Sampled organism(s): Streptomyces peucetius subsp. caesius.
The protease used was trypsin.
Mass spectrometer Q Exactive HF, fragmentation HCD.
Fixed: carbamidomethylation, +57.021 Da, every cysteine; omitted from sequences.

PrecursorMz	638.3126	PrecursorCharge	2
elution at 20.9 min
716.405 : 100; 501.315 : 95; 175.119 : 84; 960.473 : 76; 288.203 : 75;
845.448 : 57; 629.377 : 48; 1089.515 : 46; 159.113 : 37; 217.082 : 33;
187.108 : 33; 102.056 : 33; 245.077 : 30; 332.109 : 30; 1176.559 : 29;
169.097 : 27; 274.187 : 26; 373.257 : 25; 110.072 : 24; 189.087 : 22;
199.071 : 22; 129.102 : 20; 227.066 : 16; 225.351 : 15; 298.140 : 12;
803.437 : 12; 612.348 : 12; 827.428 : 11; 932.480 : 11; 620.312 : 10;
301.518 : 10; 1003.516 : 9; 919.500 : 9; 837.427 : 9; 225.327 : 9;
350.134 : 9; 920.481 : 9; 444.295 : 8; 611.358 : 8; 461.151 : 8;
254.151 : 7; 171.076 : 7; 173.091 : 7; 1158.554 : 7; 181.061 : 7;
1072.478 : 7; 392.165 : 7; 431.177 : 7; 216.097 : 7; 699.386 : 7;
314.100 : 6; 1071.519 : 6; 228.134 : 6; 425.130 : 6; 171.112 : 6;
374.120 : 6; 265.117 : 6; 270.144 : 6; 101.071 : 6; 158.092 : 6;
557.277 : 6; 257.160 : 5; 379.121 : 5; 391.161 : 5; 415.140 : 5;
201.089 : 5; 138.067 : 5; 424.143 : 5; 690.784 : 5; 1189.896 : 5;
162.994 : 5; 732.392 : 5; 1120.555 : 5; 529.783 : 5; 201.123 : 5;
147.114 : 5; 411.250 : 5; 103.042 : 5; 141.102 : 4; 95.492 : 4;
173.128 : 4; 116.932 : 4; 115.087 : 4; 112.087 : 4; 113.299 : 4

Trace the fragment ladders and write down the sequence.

The precursor has m/z 638.3126 and charge 2+, which gives a neutral mass of 1274.611 Da.

The y-ion series, read from the C-terminus, with a start of 19.018 (water plus a proton):
y1 175.119: +156.101 = R
y2 274.187: +99.068 = V
y3 373.257: +99.070 = V
y4 444.295: +71.038 = A
y5 501.315: +57.020 = G
y6 629.377: +128.062 = Q
y7 716.405: +87.028 = S
y8 845.448: +129.043 = E
y9 960.473: +115.025 = D
y10 1089.515: +129.042 = E
y11 1176.559: +87.044 = S
Interval from the last y ion to the full peptide (MH+): 99.06 = V

Start at 1.007 (a proton) and follow the b series from the N-terminus:
b2 187.108: +186.101 = a gap that may be S + V (this step gives no order)
b4 431.177: +244.069 = a gap that may be D + E, or M(+15.99) + P (this step gives no order)

Assigned peptide VSEDESQGAVVR, theoretical mass 1274.610 Da.

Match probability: 0.99
Peak assignments: 101.071 immonium Q, 102.056 immonium E, 112.087 immonium R-NH3, 158.092 y1-NH3, 159.113 a2, 169.097 b2-H2O, 171.112 int. AV, 175.119 y1, 187.108 b2, 189.087 int. SE-CO, 199.071 int. SE-H2O, 216.097 int. SQ, 217.082 int. SE, 227.066 int. ED-H2O, 228.134 int. GAV, 245.077 int. ED, 257.160 y2-NH3, 274.187 y2, 298.140 b3-H2O, 314.100 int. SED-H2O, 332.109 int. SED, 373.257 y3, 374.120 int. EDE, 431.177 b4, 444.295 y4, 461.151 int. SEDE, 501.315 y5, 612.348 y6-NH3, 629.377 y6, 699.386 y7-NH3, 716.405 y7, 845.448 y8, 960.473 y9, 1089.515 y10, 1176.559 y11